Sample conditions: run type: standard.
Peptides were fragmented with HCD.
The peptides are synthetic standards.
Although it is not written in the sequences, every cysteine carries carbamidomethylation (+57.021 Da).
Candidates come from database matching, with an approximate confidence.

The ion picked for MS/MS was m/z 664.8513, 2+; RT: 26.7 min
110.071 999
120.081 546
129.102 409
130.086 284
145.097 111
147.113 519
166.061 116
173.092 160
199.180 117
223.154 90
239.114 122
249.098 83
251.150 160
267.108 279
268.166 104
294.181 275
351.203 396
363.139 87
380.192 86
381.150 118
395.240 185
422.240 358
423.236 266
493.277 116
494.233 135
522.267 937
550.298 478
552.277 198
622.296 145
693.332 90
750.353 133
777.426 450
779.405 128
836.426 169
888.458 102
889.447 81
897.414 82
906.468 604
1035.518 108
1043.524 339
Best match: ATIHENIGAAGFK
Certainty: high
Other candidates: -
Chemical formula: C59H93N17O18 | Calculated mass: 1327.6884 Da | Bond coverage: 10 of 12 | Measured neutral mass: 1327.688 Da | Order not fixed by the main ion series: A1-T2, N6-I7
Peaks accounted for:
mz,ion
110.071,imm H
522.267,y10^2+
906.468,y9
120.081,imm F
147.113,y1
550.298,y6
777.426,y8
129.102,y1-18
351.203,y3
422.240,y4
1043.524,y10
130.086,y1-17
267.108,HE internal
294.181,y2
423.236,b4
552.277,b5
395.240,a4
836.426,b8
251.150,IH internal
173.092,b2
494.233,IHEN internal
779.405,b7
239.114,HE-28 internal
381.150,HEN internal
493.277,y5
145.097,a2
1035.518,b11
268.166,b3-18
888.458,y9-18
223.154,IH-28 internal
363.139,HEN-18 internal
380.192,IHE internal
249.098,HE-18 internal
889.447,b9-18